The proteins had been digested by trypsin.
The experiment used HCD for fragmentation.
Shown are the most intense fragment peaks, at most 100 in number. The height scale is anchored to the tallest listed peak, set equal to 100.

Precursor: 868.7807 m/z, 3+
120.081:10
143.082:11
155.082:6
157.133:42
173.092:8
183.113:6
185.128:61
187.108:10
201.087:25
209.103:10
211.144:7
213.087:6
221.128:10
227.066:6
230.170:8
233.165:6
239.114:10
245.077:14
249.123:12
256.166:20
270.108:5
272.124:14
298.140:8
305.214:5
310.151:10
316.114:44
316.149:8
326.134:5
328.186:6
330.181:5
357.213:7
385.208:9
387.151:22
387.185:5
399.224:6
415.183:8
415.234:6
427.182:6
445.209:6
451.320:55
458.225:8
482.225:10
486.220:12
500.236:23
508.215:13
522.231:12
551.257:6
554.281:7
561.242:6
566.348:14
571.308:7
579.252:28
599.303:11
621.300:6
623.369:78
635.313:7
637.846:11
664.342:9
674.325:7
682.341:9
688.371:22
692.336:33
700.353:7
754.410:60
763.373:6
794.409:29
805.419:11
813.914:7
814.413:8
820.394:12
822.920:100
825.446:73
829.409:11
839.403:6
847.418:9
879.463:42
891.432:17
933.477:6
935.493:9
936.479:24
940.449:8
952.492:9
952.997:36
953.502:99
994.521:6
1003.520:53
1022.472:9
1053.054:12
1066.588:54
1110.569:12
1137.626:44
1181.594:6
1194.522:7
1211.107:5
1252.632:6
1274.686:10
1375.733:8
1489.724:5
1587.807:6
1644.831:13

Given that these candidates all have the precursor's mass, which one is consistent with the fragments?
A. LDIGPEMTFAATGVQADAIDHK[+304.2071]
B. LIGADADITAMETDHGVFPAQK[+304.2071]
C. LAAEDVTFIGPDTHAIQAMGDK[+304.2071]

Candidate C, LAAEDVTFIGPDTHAIQAMGDK[+304.2071].

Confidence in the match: confident, 99%
Identified fragments: {"y1": 451.320, "y2": 566.348, "y3": 623.369, "y4": 754.410, "y5": 825.446, "y6": 953.502, "y7": 1066.588, "y8": 1137.626, "y9": 1274.686, "y9 2+": 637.846, "y10": 1375.733, "y10 2+": 688.371, "y12": 1587.807, "y12 2+": 794.409, "y13": 1644.831, "y13 2+": 822.920, "y14 2+": 879.463, "y15 2+": 952.997, "y16 2+": 1003.520, "y17 2+": 1053.054, "y18 2+": 1110.569, "b2": 185.128, "b3": 256.166, "b4": 385.208, "b5": 500.236, "b6": 599.303, "b7": 700.353, "b8": 847.418, "y6-H2O": 935.493, "y6-NH3": 936.479, "y13-H2O 2+": 813.914, "y13-NH3 2+": 814.413, "y16-H2O 2+": 994.521, "b5-H2O": 482.225, "b7-H2O": 682.341, "b8-H2O": 829.409, "a2": 157.133, "a4": 357.213, "a6": 571.308, "int. AA": 143.082, "int. GP": 155.082, "int. AE-CO": 173.092, "int. AE": 201.087, "int. HA": 209.103, "int. PD": 213.087, "int. TF-CO": 221.128, "int. ED-H2O": 227.066, "int. TH": 239.114, "int. ED": 245.077, "int. TF": 249.123, "int. GPD": 270.108, "int. AAE": 272.124, "int. DVT-H2O": 298.140, "int. THA": 310.151, "int. AED": 316.114, "int. DVT": 316.149, "int. AAED": 387.151, "int. AEDV": 415.183, "int. FIGP": 415.234, "int. PDTHA": 522.231, "int. PDTHAI": 635.313, "immonium F": 120.081, "tag ion": 305.214}